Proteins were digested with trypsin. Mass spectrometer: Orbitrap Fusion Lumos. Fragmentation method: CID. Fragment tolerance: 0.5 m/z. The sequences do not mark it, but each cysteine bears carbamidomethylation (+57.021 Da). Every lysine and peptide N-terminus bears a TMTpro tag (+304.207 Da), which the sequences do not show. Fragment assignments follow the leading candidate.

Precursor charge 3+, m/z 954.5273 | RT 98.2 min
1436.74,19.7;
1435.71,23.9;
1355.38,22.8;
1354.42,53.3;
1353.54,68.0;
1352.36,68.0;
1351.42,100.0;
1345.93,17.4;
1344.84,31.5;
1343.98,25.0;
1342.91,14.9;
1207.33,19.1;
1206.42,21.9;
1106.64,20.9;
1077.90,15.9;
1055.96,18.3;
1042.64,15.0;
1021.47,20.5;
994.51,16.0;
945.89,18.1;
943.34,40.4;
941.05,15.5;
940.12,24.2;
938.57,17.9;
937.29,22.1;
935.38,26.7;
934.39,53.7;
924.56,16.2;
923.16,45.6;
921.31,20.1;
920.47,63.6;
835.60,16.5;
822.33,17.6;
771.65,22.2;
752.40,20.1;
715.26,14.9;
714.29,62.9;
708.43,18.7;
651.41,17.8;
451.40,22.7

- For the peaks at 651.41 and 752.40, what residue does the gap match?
  Spacing 100.99 -> threonine (T), residue mass 101.05.

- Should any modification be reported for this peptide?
  No, none to report.

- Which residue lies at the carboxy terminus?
  K, lysine.

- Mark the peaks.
  451.40  y1
651.41  y3
708.43  b3
714.29  y7++
752.40  y4
771.65  y8++
934.39  b5 or b10++
994.51  y6
1021.47  b6
1055.96  b12++
1077.90  y13++
1206.42  b15++
1435.71  b9
1436.74  b9 13C

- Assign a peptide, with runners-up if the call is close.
  CNEIISWLDKNQTAEK
Assignment confidence: 99%

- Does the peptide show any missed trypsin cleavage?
  1, after K10.

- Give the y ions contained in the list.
  y1, y3, y4, y6, y7, y8 and y13.